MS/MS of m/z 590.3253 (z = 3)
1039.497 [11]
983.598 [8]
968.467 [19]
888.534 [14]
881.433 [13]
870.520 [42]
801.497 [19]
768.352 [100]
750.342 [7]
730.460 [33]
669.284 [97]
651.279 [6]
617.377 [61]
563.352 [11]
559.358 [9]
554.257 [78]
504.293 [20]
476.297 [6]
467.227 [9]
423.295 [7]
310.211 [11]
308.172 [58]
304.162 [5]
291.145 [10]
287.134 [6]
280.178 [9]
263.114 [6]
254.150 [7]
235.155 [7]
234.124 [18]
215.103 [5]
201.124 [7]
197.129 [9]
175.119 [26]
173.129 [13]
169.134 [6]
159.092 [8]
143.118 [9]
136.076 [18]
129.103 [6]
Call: [Carbamidomethyl]-LHPVILASIVDSYER (toss-up, 45%); LH[Carbamidomethyl]PVILASIVDSYER (long shot, 25%)
Positional isomers that this scan does not fully resolve.
Precursor neutral mass: 1767.954 Da
Assignments for the first candidate: [(136.076, "imm Y"), (143.118, "a(1)"), (169.134, "internal PV-CO"), (173.129, "internal SI-CO"), (175.119, "y(1)"), (197.129, "internal PV"), (201.124, "internal SI"), (215.103, "internal VD"), (280.178, "a(2)"), (287.134, "y(2)-NH3"), (304.162, "y(2)"), (308.172, "b(2)"), (310.211, "internal PVI"), (423.295, "internal PVIL"), (467.227, "y(3)"), (476.297, "a(4)"), (504.293, "b(4)"), (554.257, "y(4)"), (617.377, "b(5)"), (651.279, "y(5)-H2O"), (669.284, "y(5)"), (730.460, "b(6)"), (750.342, "y(6)-H2O"), (768.352, "y(6)"), (801.497, "b(7)"), (870.520, "b(8)-H2O"), (881.433, "y(7)"), (888.534, "b(8)"), (968.467, "y(8)"), (983.598, "b(9)-H2O"), (1039.497, "y(9)")]

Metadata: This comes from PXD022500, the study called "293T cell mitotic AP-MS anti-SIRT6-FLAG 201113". Organism(s): Homo sapiens. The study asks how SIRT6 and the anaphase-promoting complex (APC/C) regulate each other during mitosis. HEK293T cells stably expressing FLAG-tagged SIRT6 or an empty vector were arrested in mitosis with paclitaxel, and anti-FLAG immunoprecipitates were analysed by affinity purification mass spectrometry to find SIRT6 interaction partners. Experimental condition: strain: HEK293T; material: cells; treatment: paclitaxel (mitotic arrest); time: mitosis; medium: DMEM with 10% fetal bovine serum; extract: anti-FLAG immunoprecipitation, in-gel digest. The digestion used trypsin. Instrument: Q Exactive HF; fragmentation: HCD.